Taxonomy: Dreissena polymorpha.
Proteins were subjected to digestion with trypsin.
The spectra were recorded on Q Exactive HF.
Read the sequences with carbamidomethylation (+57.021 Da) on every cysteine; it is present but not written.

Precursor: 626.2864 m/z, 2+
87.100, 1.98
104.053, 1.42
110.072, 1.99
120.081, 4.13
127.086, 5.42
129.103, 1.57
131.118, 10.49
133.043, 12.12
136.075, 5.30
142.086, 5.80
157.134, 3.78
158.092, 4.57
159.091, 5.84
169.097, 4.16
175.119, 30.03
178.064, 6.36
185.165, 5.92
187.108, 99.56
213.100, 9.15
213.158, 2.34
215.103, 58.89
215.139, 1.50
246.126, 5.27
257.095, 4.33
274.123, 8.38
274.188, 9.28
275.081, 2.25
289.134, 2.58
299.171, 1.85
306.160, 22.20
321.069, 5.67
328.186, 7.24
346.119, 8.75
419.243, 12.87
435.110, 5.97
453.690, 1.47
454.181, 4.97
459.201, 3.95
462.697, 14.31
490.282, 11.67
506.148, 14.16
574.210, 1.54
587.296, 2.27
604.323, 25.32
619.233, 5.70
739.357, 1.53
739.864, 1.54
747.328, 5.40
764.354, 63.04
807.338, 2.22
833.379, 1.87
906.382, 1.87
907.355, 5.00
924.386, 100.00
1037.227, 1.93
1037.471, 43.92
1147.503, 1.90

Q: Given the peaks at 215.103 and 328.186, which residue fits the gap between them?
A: The spacing comes out at 113.083. That corresponds to leucine or isoleucine (L/I), residue mass 113.084.

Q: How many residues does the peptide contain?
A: It contains 10 residues.

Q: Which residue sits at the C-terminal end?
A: Arginine (R)

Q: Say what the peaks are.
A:
175.119  y1 +R
306.160  y2 +M
419.243  y3 +I
490.282  y4 +A
604.323  y5 +N
764.354  y6 +C
924.386  y7 +C
462.697  y7++
1037.471  y8 +I
215.103  b2 +DV
328.186  b3 +I
158.092  y1-NH3
289.134  y2-NH3
587.296  y5-NH3
747.328  y6-NH3
907.355  y7-NH3
454.181  y7-NH3++
187.108  a2
185.165  internal-VI-CO
213.158  internal-VI
246.126  internal-IC-CO
274.123  internal-IC
275.081  internal-CN
299.171  internal-NAI
321.069  internal-CC
346.119  internal-CNA
435.110  internal-CCN
459.201  internal-CNAI
506.148  internal-CCNA
104.053  imm. M
133.043  imm. C(cam)

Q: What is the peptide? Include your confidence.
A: DVICCNAIMR (high)

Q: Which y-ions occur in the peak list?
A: y1, y2, y3, y4, y5, y6, y7 and y8.

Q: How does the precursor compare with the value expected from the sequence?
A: Computed m/z 626.2858, giving +1.0 ppm error.